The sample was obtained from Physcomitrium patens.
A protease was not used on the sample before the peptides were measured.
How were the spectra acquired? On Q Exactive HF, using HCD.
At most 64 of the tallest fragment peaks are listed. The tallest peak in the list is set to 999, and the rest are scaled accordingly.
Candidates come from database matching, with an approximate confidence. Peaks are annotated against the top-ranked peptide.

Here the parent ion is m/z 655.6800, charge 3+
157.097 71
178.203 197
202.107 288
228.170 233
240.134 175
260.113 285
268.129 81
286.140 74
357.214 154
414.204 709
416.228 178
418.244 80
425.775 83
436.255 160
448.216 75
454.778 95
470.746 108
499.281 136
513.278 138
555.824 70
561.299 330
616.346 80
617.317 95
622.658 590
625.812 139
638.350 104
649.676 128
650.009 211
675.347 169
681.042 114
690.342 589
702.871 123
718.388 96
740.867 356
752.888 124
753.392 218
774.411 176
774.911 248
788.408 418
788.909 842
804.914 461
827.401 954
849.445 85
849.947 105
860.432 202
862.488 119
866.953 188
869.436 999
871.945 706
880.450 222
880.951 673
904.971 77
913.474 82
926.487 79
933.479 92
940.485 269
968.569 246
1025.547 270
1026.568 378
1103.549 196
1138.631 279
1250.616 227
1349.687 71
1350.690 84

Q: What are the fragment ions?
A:
228.170 b(2)
357.214 b(3)
414.204 y(7)²⁺
448.216 y(4)
470.746 y(8)²⁺
513.278 b(8)²⁺
561.299 y(5)
616.346 b(5)
622.658 y(15)³⁺
625.812 y(10)²⁺
638.350 b(10)²⁺
649.676 prec-H2O³⁺
650.009 prec-NH3³⁺
675.347 y(11)²⁺
690.342 y(6)
702.871 b(11)²⁺
740.867 y(12)²⁺
804.914 y(13)²⁺
827.401 y(7)
860.432 y(14)-H2O²⁺
862.488 b(7)
869.436 y(14)²⁺
933.479 y(15)²⁺
940.485 y(8)
1025.547 b(8)
1103.549 y(9)
1138.631 b(9)
1250.616 y(10)
1349.687 y(11)
1350.690 y(11) iso1

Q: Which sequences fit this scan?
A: VKEKMVFYIHEIRSAD (0.99)